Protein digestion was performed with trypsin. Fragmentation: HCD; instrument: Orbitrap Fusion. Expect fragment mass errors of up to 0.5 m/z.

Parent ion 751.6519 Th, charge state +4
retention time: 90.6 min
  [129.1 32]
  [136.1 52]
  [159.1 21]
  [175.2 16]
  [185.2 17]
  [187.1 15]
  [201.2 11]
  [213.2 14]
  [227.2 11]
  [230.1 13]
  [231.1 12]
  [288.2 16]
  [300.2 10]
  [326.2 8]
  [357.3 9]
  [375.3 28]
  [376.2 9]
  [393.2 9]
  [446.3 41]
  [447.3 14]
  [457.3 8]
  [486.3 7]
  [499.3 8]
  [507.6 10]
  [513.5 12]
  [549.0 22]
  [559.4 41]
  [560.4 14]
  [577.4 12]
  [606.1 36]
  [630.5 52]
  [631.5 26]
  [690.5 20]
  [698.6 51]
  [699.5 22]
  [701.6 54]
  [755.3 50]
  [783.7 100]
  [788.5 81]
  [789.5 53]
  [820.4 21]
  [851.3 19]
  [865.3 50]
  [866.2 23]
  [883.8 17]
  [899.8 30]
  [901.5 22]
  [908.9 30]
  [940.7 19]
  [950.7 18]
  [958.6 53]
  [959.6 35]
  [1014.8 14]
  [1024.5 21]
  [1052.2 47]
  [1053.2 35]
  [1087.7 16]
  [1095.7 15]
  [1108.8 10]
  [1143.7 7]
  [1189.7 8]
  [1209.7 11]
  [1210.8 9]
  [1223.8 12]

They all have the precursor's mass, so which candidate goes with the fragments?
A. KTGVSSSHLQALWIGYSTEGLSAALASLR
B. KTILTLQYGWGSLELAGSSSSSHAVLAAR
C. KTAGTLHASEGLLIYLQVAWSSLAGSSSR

Result: A, KTGVSSSHLQALWIGYSTEGLSAALASLR. For the b and y ions, the match counts are 25 for A, 7 for B and 7 for C.

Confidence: 99%
Peak labels:
175.2	y1
288.2	y2
375.3	y3
446.3	y4
559.4	y5
630.5	y6
701.6	y7
788.5	y8
901.5	y9
958.6	y10
1087.7	y11
230.1	b2
513.5	b10++
549.0	b11++
1209.7	b12
698.6	b13++
755.3	b14++
783.7	b15++
865.3	b16++
908.9	b17++
606.1	b17+++
1052.2	b20++
1108.8	b21++
357.3	y3-H2O
213.2	b2-NH3
1014.8	b19-H2O++
136.1	imm(Y)
159.1	imm(W)
376.2	y3 M+1
447.3	y4 M+1
631.5	y6 M+1
789.5	y8 M+1
959.6	y10 M+1
1210.8	b12 M+1